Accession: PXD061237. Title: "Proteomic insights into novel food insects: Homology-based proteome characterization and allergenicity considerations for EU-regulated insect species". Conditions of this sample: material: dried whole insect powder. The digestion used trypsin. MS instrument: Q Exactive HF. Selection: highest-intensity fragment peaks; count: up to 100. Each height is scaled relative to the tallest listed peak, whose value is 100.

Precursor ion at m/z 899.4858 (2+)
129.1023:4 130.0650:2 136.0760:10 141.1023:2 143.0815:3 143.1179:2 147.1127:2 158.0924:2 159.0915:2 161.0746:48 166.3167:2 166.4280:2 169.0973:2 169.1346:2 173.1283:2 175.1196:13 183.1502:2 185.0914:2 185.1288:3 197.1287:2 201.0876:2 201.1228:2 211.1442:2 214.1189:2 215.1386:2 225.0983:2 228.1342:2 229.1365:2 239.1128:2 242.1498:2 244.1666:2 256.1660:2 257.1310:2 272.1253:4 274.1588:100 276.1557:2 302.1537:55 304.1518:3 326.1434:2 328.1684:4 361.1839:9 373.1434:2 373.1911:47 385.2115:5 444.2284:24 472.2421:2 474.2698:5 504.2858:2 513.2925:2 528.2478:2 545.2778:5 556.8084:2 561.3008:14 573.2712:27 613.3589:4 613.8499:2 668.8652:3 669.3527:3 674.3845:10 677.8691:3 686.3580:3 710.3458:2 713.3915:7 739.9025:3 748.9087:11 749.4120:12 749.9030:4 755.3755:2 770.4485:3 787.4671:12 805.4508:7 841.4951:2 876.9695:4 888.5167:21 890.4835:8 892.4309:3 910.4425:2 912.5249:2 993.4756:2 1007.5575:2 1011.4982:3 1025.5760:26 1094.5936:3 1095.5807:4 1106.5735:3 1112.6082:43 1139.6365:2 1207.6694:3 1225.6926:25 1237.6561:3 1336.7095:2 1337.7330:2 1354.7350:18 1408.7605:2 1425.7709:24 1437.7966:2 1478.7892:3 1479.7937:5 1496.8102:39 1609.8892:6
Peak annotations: y1 +R (175.1196), y3 +GE (361.1839), y4 +L (474.2698), y5 +S (561.3008), y6 +L (674.3845), y7 +L (787.4671), y8 +T (888.5167), y9 +H (1025.5760), y9(2+) (513.2925), y10 +S (1112.6082), y10(2+) (556.8084), y11 +L (1225.6926), y12 +E (1354.7350), y12(2+) (677.8691), y13 +A (1425.7709), y13(2+) (713.3915), y14 +A (1496.8102), y14(2+) (748.9087), y15 +L (1609.8892), y15(2+) (805.4508), b2 +[Carbamidomethyl]-ML (302.1537), b3 +A (373.1911), b4 +A (444.2284), b5 +E (573.2712), b6 +L (686.3580), b8 +SH (910.4425), b9 +T (1011.4982), b11 +LL (1237.6561), y1-17 (158.0924), y7-17 (770.4485), y9-18 (1007.5575), y9-18(2+) (504.2858), y10-18 (1094.5936), y10-17 (1095.5807), y12-18(2+) (668.8652), y12-17(2+) (669.3527), y14-18 (1478.7892), y14-17 (1479.7937), y14-18(2+) (739.9025), b7-18 (755.3755), b8-18 (892.4309), b9-18 (993.4756), b10-18 (1106.5735), a1 (161.0746), a2 (274.1588), a5 (545.2778), parent-18(2+) (890.4835), int. AA (143.0815), int. LS-28 (173.1283), int. LA (185.1288), int. TL-18 (197.1287), int. AE (201.0876), int. LS (201.1228), int. TL (215.1386), int. SH (225.0983), int. HT (239.1128), int. LAA (256.1660), int. AAE (272.1253), int. LAAE (385.2115), y14(2+) iso1 (749.4120)
What it could be: {"[Carbamidomethyl]-MLAAELSHTLLSLGER": "high"}
Chemical formula: C77H132N22O25S
Intensity explained: 88%
Bond coverage: 14 of 15
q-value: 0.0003
Protein: Myosin light chain alkali (A0A9E7YV02)